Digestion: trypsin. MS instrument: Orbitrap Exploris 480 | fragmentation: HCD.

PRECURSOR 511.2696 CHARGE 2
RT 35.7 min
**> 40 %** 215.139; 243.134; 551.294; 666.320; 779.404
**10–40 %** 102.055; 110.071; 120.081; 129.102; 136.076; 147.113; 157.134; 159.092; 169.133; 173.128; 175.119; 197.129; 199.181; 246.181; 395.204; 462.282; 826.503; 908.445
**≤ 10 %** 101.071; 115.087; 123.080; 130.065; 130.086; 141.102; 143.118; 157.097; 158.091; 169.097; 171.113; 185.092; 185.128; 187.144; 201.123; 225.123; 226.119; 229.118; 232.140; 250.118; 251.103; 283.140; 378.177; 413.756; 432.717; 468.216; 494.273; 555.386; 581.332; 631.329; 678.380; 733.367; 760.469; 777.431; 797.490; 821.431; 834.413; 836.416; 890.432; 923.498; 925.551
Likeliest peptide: LEIN(+0.98)GVGYR - 0.99
Modifications: deamidation on N4 | Mass error: +0.6 ppm | Matched intensity: 58% | Bonds covered: 7 of 8
Fragment annotation:
immonium E: 102.055
internal GV-CO: 129.102
immonium Y: 136.076
internal GV: 157.097
y1-NH3: 158.091
y1: 175.119
internal IN(+0.98)-CO: 201.123
a2: 215.139
b2-H2O: 225.123
internal IN(+0.98): 229.118
b2: 243.134
y3-NH3: 378.177
y3: 395.204
y4: 494.273
y5: 551.294
y6: 666.320
y7: 779.404
y8-H2O: 890.432
y8: 908.445